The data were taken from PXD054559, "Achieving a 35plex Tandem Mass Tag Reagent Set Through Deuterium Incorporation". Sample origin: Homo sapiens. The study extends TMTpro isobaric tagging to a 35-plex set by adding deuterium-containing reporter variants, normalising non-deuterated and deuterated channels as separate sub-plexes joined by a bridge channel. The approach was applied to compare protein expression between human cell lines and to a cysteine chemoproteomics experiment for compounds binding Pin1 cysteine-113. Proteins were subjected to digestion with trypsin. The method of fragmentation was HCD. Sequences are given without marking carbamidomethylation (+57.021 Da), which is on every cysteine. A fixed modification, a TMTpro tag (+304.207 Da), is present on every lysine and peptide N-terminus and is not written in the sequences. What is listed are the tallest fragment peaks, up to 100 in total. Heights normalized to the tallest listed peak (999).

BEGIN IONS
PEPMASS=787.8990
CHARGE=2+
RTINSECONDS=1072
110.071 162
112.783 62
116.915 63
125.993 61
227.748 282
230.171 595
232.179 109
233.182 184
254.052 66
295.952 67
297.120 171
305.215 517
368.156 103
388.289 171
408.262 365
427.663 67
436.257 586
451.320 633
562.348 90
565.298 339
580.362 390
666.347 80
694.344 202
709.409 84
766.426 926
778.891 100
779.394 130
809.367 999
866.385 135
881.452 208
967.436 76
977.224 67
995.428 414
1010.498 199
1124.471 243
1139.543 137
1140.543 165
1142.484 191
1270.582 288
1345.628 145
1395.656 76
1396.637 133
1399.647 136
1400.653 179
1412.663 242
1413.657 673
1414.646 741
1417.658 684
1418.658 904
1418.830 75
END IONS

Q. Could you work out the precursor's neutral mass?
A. 1573.783 Da, obtained as 2 × (m/z − 1.00728).

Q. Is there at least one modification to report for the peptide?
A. No.

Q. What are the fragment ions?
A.
305.215,intact tag
408.262,a1
436.257,b1
451.320,y1
562.348,y2-18
565.298,b2
580.362,y2
666.347,a3
694.344,b3
709.409,y3
766.426,y4
778.891,precursor-18^2
779.394,precursor-17^2
809.367,b4
866.385,b5
881.452,y5
967.436,a6
995.428,b6
1010.498,y6
1124.471,b7
1139.543,y7
1140.543,y7 iso1

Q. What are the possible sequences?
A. MEEDGEEK, very high

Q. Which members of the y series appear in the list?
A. y1, y2, y3, y4, y5, y6 and y7.